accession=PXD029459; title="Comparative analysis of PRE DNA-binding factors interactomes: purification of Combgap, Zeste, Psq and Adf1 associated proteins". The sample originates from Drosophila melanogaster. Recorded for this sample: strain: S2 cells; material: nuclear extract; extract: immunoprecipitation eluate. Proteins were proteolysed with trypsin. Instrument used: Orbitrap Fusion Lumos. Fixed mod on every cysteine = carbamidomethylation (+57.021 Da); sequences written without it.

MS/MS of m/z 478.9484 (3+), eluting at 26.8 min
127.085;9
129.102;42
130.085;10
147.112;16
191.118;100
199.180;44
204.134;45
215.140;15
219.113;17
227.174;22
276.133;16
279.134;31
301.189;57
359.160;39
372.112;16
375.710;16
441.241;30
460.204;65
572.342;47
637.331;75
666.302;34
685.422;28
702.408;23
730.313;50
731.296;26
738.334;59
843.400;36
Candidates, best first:
1. KIEEHILIGTPGK (confident, 99%)
Precursor error: -0.6 ppm | Matched intensity: 38% | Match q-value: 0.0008
Fragment ions:
129.102  y(1)-H2O
130.085  y(1)-NH3
147.112  y(1)
204.134  y(2)
301.189  y(3)
375.710  b(6)^2
441.241  y(5)-H2O
572.342  y(6)
637.331  b(5)
685.422  y(7)